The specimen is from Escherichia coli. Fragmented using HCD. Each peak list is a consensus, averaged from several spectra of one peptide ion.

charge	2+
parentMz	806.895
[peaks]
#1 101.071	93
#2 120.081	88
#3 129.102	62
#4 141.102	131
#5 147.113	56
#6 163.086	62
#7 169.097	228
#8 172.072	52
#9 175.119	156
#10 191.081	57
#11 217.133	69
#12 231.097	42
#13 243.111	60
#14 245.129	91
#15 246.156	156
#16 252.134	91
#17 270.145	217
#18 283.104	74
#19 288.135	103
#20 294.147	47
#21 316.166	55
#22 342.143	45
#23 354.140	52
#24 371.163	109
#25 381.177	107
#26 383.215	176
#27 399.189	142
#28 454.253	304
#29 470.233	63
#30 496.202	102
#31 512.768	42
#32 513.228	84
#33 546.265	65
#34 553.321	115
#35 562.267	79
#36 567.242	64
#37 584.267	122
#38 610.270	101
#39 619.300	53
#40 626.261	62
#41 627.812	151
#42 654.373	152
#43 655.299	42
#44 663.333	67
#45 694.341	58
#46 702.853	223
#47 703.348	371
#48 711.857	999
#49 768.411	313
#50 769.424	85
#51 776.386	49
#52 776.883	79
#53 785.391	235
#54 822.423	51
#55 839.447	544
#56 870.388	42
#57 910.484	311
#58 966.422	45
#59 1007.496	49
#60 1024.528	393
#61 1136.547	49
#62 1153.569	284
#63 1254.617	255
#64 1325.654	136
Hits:
1) [Carbamyl]-FPATENAANTVAHAR (99%)
Modifications: carbamylation on the N-terminus
Formula: C68H105N23O23
Calculated mass: 1611.7754 Da
Share of listed intensity explained: 78%
Bonds covered: 14 of 14
Taxon: Escherichia coli
Order not fixed by the main ion series: none
Marked peaks: 120.081 [F immonium] | 141.102 [internal PA-28] | 163.086 [a1] | 169.097 [internal PA] | 175.119 [y1] | 191.081 [b1] | 231.097 [internal TE] | 246.156 [y2] | 252.134 [internal PAT-18] | 270.145 [internal PAT] | 288.135 [b2] | 371.163 [internal NAAN] | 383.215 [y3] | 399.189 [internal PATE] | 454.253 [y4] | 512.768 [y10^2+] | 513.228 [internal PATEN] | 553.321 [y5] | 584.267 [internal PATENA] | 619.300 [y12-17^2+] | 627.812 [y12^2+] | 654.373 [y6] | 663.333 [y13^2+] | 702.853 [y14-18^2+] | 703.348 [y14-17^2+] | 711.857 [y14^2+] | 768.411 [y7] | 769.424 [y7 M+1] | 822.423 [y8-17] | 839.447 [y8] | 910.484 [y9] | 1007.496 [y10-17] | 1024.528 [y10] | 1136.547 [y11-17] | 1153.569 [y11] | 1254.617 [y12] | 1325.654 [y13]